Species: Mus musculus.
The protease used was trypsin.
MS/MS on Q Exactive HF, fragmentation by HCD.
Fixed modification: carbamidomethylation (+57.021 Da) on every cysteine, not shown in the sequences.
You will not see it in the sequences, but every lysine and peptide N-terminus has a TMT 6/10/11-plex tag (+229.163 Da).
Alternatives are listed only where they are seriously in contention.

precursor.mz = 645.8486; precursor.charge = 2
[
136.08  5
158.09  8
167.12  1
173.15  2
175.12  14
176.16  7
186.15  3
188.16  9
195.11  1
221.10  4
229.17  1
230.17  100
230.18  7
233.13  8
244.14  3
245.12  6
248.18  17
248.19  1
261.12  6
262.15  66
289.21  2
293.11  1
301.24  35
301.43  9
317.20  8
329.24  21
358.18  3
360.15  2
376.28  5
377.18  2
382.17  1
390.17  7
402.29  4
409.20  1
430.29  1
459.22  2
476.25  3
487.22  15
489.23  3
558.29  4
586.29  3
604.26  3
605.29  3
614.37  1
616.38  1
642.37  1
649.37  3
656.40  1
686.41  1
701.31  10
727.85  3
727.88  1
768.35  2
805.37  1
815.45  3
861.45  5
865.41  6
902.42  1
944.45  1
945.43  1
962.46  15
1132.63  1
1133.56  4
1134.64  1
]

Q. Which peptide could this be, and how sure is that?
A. VPPYEVDSR (99%)

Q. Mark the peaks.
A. tag ion = 230.17, y2 = 262.15, a1 = 301.24, b1 = 329.24, int. PPYE = 487.22, y8 = 962.46, y1 = 175.12, int. PPYEVD = 701.31, y1-NH3 = 158.09, int. PY-CO = 233.13, int. PYE = 390.17, y2-NH3 = 245.12, y7 = 865.41, int. PY = 261.12, Y immonium = 136.08, int. PPY = 358.18, y4 = 476.25, y2-H2O = 244.14, b5 = 815.45, int. PPYEV = 586.29, int. PYEVD = 604.26, y5 = 605.29, int. PYEV = 489.23, y6 = 768.35, y4-NH3 = 459.22, y3-NH3 = 360.15, y3 = 377.18, b4 = 686.41, int. PP-CO = 167.12, y8-NH3 = 945.43, y8-H2O = 944.45, int. YE = 293.11, int. PP = 195.11

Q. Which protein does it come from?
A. Basal cell adhesion molecule (Bcam, Q9R069), residues 92 to 100.